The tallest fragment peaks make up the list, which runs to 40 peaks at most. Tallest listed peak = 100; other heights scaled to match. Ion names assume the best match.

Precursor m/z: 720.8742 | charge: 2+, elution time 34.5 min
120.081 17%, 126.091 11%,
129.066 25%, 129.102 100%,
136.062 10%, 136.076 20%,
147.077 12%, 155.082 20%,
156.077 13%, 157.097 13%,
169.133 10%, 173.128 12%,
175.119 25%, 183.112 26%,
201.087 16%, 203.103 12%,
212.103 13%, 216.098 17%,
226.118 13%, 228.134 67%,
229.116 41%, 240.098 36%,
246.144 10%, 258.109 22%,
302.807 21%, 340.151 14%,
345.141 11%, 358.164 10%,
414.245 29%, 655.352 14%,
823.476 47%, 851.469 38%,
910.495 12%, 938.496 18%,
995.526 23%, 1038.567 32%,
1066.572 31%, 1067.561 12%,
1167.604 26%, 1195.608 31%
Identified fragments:
  246.144 y(2)+
  157.097 b(2)+
  414.245 b(4)+
  655.352 b(7)+
  851.469 b(9)+
  938.496 b(10)+
  995.526 b(11)+
  1066.572 b(12)+
  1195.608 b(13)+
  228.134 y(2)-H2O+
  229.116 y(2)-NH3+
  358.164 y(3)-NH3+
  129.102 a(2)+
  823.476 a(9)+
  1038.567 a(12)+
  1167.604 a(13)+
  216.098 int(SGA)
  240.098 int(GAE-H2O)
  258.109 int(GAE)
  345.141 int(SGAE)
Best match: GVTRPSGPVSGAEQV (99%)
Monoisotopic mass: 1439.7369 Da
Precursor error: -2.1 ppm
Intensity explained: 66%
Cleavages seen: 8 of 14
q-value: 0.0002
Protein match: Aquaporin-1 (ALT_4944, A0AAN5YFG3)
Measured neutral mass: 1439.734 Da

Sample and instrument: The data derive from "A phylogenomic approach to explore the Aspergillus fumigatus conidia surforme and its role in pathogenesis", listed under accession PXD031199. The sample: material: conidial surface peptides (trypsin shaving); medium: potato dextrose agar. The protease used was trypsin. The measurements were made on Q Exactive HF.